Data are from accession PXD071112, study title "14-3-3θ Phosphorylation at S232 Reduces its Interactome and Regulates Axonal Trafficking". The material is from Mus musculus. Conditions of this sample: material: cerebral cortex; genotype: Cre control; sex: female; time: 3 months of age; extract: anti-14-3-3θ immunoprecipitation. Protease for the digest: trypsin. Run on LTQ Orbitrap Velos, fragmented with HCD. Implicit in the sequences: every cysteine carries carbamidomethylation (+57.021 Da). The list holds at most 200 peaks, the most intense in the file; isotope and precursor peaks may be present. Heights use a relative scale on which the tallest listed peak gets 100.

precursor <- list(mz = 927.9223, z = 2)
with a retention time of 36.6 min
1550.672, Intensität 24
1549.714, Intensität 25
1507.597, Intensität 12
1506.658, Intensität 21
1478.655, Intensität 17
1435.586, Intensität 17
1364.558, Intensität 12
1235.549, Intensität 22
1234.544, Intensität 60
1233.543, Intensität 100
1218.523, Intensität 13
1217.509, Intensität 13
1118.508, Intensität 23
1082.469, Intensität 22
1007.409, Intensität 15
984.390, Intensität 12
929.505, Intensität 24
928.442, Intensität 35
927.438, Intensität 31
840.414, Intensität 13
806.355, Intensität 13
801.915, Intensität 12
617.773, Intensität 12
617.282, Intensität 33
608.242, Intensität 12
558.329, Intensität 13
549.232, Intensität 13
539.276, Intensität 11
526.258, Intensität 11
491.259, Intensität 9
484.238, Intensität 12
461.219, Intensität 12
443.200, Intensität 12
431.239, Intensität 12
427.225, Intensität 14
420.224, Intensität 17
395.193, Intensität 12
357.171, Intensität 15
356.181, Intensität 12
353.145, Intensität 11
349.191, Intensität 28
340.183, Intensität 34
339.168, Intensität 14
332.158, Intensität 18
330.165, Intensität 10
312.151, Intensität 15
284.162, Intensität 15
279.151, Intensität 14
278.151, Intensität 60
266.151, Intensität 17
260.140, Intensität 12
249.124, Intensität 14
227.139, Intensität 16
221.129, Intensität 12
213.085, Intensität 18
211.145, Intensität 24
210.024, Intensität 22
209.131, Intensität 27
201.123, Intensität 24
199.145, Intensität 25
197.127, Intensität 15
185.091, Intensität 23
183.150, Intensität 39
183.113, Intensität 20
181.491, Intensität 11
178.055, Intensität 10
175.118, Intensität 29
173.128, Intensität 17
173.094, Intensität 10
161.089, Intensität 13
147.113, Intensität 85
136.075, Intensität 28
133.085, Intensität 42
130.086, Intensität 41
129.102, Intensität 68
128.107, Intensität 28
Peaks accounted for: 147.113 [y1 +K] | 278.151 [y2 +M] | 349.191 [y3 +A] | 420.224 [y4 +A] | 491.259 [y5 +A] | 227.139 [b2 +[+42.0106]-LA] | 356.181 [b3 +E] | 484.238 [b4 +Q] | 840.414 [b7 +AER] | 1118.508 [b9 +YD] | 1233.543 [b10 +D] | 617.282 [b10²⁺] | 1364.558 [b11 +M] | 1435.586 [b12 +A] | 1506.658 [b13 +A] | 129.102 [y1-H2O] | 130.086 [y1-NH3] | 260.140 [y2-H2O] | 332.158 [y3-NH3] | 806.355 [y14-NH3²⁺] | 209.131 [b2-H2O] | 128.107 [a1] | 199.145 [a2] | 1478.655 [a13] | 136.075 [imm. Y] | 1234.544 [b10 M+1] | 1235.549 [b10 M+2]
Match: [+42.0106]-LAEQAERYDDMAAAMK
Reliability: 90%
Not ruled out: none in contention
Theoretical neutral mass: 1853.8288 Da
Share of listed intensity explained: 49%
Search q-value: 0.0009
Measured neutral mass: 1853.830 Da